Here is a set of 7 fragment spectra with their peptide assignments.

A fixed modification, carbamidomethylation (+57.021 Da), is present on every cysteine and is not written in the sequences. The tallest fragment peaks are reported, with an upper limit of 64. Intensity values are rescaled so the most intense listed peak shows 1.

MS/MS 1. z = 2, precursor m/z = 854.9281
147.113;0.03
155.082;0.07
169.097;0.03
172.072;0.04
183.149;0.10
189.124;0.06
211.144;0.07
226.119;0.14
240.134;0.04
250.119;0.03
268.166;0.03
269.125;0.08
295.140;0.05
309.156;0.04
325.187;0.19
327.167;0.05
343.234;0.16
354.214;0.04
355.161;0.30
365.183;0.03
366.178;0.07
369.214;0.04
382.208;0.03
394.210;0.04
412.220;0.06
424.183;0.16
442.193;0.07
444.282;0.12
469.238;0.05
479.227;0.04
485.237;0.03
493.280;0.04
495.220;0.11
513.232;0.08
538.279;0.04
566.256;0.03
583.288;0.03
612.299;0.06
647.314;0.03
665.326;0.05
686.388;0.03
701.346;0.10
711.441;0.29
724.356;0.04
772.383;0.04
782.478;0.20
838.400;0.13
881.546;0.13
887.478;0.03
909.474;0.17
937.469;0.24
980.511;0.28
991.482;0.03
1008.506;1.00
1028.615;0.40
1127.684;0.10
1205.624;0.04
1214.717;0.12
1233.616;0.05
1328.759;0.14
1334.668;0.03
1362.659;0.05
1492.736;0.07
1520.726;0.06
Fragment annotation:
y2 189.124
internal APG 226.119
internal VAP 268.166
internal VAPG 325.187
internal PGAE 355.161
internal NVAP 382.208
internal PGAES 442.193
internal PGAESA 513.232
b4 538.279
y8 701.346
b5 724.356
y9 772.383
b6 838.400
a7 909.474
b7 937.469
a8 980.511
b8-NH3 991.482
b8 1008.506
a11 1205.624
b11 1233.616
a12 1334.668
b12 1362.659
a14 1492.736
b14 1520.726
First choice: RSFFWNVAPGAESAVA
Probability correct: 99%
Modifications: none | Precursor error: +2.8 ppm | Taxon: Mus musculus

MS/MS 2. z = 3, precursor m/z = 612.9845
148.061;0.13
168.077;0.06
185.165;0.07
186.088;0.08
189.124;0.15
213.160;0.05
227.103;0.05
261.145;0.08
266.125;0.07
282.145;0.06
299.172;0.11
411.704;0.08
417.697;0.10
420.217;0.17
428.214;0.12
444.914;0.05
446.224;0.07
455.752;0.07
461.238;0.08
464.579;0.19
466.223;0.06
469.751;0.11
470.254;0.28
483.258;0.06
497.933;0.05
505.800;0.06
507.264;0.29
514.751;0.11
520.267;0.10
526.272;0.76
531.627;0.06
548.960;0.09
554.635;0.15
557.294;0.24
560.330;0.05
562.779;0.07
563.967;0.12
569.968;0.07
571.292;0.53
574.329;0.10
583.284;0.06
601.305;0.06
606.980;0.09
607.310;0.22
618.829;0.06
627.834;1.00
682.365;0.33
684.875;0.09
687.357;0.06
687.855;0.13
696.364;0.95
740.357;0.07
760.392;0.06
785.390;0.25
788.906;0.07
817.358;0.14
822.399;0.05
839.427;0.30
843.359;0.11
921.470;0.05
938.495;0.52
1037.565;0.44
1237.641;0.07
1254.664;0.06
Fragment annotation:
y5 583.284
parent-H2O^3+ 606.980
parent-NH3^3+ 607.310
y6 696.364
y13^2+ 740.357
y14^2+ 788.906
b11 1254.664
First choice: LFPVTEEDPILSSFSR
Probability correct: 90%
Modifications: none | Precursor error: +0.6 ppm | Taxon: Mus musculus

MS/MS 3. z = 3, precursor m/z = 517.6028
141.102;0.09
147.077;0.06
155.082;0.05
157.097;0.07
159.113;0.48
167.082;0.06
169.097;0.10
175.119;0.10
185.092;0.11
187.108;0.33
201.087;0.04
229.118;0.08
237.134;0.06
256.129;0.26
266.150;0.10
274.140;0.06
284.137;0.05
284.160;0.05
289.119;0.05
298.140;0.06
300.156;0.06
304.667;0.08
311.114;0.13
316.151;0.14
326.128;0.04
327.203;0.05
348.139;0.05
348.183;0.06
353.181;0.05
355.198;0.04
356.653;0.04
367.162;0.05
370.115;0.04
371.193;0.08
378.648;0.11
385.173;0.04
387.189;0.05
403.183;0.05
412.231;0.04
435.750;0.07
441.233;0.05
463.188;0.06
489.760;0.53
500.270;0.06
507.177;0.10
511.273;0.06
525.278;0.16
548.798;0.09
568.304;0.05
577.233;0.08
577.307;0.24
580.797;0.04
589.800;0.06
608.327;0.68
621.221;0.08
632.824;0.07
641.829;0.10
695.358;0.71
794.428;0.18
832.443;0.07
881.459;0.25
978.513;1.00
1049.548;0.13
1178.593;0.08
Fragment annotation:
y1 147.077
internal PS-CO 157.097
a2 159.113
internal PS-H2O 167.082
b2-H2O 169.097
internal PS 185.092
b2 187.108
internal EA 201.087
internal VE 229.118
b3-H2O 256.129
internal PSV-H2O 266.150
b3 274.140
y2 284.137
internal PSV 284.160
internal EAP 298.140
internal VEA 300.156
y5^2+ 304.667
internal SVE 316.151
y6^2+ 348.183
b4-H2O 355.198
internal PSVS 371.193
internal EAPS 385.173
internal SVEA 387.189
internal SSVE 403.183
internal SPAR 412.231
y8^2+ 441.233
y9^2+ 489.760
y4 511.273
y10^2+ 525.278
y11-H2O^2+ 580.797
y11^2+ 589.800
y5 608.327
y6 695.358
y7 794.428
y8 881.459
y9 978.513
y10 1049.548
y11 1178.593
First choice: VSSVEAPSVSPARHQ
Probability correct: 99%
Modifications: none | Precursor error: +1.1 ppm | Taxon: Mus musculus

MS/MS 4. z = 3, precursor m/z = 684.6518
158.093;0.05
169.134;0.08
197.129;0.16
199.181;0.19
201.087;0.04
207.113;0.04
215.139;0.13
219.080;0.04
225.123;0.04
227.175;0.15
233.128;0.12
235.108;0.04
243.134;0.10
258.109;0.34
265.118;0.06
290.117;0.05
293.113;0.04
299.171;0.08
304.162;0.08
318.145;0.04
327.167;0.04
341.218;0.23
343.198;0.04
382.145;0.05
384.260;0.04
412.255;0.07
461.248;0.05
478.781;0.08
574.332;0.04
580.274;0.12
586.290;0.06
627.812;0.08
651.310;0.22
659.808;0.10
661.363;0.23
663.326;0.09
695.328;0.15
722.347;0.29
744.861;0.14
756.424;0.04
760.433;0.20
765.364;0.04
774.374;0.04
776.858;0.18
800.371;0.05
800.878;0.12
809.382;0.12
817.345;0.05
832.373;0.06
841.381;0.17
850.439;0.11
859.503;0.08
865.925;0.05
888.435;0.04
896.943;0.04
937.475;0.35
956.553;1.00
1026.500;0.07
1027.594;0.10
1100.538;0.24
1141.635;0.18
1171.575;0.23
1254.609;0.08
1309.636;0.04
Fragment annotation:
b3 258.109
internal AM(+15.99)A 290.117
y2 304.162
internal YAM(+15.99) 382.145
y4 580.274
y10^2+ 586.290
y11-CH4SO^2+ 627.812
y5 651.310
y11^2+ 659.808
y12-CH4SO^2+ 663.326
y12^2+ 695.328
y6 722.347
y13-CH4SO^2+ 744.861
y13^2+ 776.858
y14-CH4SO^2+ 809.382
y14-H2O^2+ 832.373
y14^2+ 841.381
y7 850.439
y8 937.475
y9 1100.538
y10 1171.575
y11-CH4SO 1254.609
First choice: GAEIEYAM(+15.99)AYSKAAFERE
Probability correct: 99%
Modifications: oxidation on M8 | Precursor error: +1.4 ppm | Taxon: Mus musculus

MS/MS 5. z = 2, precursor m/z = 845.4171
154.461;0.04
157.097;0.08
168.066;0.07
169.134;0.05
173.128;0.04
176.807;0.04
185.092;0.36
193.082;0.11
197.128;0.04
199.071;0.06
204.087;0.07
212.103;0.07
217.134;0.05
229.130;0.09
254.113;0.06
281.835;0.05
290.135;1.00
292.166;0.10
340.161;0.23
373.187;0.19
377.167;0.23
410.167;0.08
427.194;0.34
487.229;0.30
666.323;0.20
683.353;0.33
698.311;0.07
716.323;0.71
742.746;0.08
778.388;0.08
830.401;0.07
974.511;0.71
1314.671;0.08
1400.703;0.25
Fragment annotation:
internal SP-CO 157.097
internal PV-CO 169.134
internal SP 185.092
y2 193.082
internal PV 197.128
internal NP 212.103
y3 290.135
b2 292.166
internal QNP 340.161
internal PFQ 373.187
y4 377.167
internal PNQS 427.194
internal PFQN 487.229
internal PFQNPV 683.353
y7-H2O 698.311
y7 716.323
b6 778.388
b8 974.511
b12 1400.703
First choice: YKPFQNPVPNQSPSS
Probability correct: 90%
Modifications: none | Precursor error: +2.3 ppm | Taxon: Mus musculus

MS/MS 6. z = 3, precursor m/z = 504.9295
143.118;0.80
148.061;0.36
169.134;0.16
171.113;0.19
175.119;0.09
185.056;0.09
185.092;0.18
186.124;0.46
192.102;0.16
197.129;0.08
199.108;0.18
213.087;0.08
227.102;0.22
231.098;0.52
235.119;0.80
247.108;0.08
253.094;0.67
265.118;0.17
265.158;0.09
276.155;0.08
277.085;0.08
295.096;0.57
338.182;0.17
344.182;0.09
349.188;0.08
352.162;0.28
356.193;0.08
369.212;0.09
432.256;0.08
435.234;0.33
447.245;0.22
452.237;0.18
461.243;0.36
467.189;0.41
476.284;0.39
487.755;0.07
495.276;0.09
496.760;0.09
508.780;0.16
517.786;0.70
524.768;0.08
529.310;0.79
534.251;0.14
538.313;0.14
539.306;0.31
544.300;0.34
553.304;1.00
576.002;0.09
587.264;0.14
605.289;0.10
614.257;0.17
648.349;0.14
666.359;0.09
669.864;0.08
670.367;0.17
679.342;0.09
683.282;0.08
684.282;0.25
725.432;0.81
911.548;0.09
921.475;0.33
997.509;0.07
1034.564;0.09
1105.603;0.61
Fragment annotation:
y1 148.061
y2-CH4SO 231.098
y2-H2O 277.085
y2 295.096
y3-CH4SO 344.182
internal PSAL 369.212
b9-H2O^2+ 452.237
b9^2+ 461.243
b10-H2O^2+ 508.780
b10^2+ 517.786
b11-H2O^2+ 544.300
b11^2+ 553.304
b6-H2O 648.349
b6 666.359
b9 921.475
b10 1034.564
b11 1105.603
First choice: KIGEHTPSALAIM(+15.99)E
Probability correct: 90%
Modifications: oxidation on M13 | Precursor error: +0.9 ppm | Taxon: Mus musculus

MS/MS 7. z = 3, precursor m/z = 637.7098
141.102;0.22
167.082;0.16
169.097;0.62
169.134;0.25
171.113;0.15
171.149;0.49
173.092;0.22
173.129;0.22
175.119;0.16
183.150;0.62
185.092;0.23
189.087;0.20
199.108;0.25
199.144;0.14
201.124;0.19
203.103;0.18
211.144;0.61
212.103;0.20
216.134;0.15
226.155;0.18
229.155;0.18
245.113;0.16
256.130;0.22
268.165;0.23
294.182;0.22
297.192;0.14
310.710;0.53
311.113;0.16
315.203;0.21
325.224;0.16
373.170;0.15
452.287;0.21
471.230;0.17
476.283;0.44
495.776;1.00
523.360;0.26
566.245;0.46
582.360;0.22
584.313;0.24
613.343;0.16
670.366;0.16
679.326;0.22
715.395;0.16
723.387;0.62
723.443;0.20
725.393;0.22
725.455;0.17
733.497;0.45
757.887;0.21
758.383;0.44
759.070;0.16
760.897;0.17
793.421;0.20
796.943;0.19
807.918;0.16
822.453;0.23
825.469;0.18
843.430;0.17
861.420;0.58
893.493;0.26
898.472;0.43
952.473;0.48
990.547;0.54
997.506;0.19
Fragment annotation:
a2 171.149
b2 199.144
y2-H2O 203.103
internal SPA 256.130
internal PAV 268.165
internal PVP 294.182
internal VSK-H2O 297.192
b6^2+ 310.710
internal VSK 315.203
internal VKP 325.224
b9-H2O^2+ 452.287
y10^2+ 495.776
b5 523.360
internal PAVSKV 582.360
y7 723.387
b7 733.497
y8 822.453
y9 893.493
y10 990.547
First choice: VVKPVPITSPAVSKVTSTT
Probability correct: 90%
Modifications: none | Precursor error: -0.7 ppm | Taxon: Mus musculus

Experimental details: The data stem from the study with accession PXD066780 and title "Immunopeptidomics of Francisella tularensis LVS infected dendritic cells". MHC-II (I-Ab) complexes were immunoprecipitated with Y-3P antibody, acid-eluted and cleaned by SCX and C18 solid-phase extraction. Bacterial pellets were lysed in SDC and digested with Lys-C/trypsin. Nano-LC C18 reversed phase with positive-mode HCD DDA on a Q Exactive. Enzyme field: none; sample not digested. MS used: Q Exactive.